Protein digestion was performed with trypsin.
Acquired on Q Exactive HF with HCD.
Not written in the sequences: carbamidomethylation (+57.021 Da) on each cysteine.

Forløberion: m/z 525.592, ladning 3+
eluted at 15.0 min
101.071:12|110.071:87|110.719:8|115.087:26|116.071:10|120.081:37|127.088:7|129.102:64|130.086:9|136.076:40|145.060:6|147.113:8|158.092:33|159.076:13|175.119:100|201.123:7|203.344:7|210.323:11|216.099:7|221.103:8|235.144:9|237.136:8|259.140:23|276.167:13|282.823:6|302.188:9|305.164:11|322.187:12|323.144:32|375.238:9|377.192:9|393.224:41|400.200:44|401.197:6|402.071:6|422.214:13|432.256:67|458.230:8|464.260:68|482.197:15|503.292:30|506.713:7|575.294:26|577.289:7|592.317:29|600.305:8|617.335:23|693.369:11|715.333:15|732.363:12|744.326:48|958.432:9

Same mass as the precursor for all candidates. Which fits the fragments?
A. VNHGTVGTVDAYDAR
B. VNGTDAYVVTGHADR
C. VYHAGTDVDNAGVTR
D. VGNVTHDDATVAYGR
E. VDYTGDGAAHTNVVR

C, sequence VYHAGTDVDNAGVTR. b and y ions that find a matching peak: 1 for A, 1 for B, 10 for C, 1 for D and 1 for E.

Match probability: 99%
Fragment assignments: y1 at 175.119, y2 at 276.167, y3 at 375.238, y4 at 432.256, y5 at 503.292, y6 at 617.335, y7 at 732.363, b3 at 400.200, b7 at 744.326, b9 at 958.432, y1-NH3 at 158.092, y2-NH3 at 259.140, y6-NH3 at 600.305, y7-NH3 at 715.333, a2 at 235.144, int. GT at 159.076, int. VT at 201.123, imm(H) at 110.071, imm(Y) at 136.076